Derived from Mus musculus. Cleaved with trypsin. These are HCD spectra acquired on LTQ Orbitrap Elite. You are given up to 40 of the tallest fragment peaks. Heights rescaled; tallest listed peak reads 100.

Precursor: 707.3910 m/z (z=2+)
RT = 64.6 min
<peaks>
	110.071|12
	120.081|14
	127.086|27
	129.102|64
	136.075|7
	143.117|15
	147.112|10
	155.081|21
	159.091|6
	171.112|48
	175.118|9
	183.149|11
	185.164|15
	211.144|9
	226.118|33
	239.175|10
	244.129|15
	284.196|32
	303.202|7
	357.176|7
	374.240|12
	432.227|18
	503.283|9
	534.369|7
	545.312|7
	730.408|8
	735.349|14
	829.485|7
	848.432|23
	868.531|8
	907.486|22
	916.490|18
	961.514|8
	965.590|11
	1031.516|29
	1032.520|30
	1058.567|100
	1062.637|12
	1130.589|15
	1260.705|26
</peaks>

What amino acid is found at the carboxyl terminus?
Lysine, K.

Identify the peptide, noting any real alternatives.
VALVDWNLEAGVK (firm)

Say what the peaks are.
129.10 y1-H2O+ | 171.11 b2+ | 284.20 b3+ | 1032.52 y9+ isotope | 1031.52 y9+ | 916.49 y8+ | 1130.59 y10+ | 143.12 a2+ | 374.24 y4+ | 147.11 y1+ | 503.28 y5+ | 730.41 y7+ | 357.18 int. NLE | 303.20 y3+ | 159.09 immonium W

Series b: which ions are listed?
b2 and b3.

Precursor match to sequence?
The deviation from the calculated m/z of 707.3905 is +0.8 ppm.

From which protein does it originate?
15-hydroxyprostaglandin dehydrogenase [NAD(+)] (Hpgd, Q8VCC1), residues 32 to 44.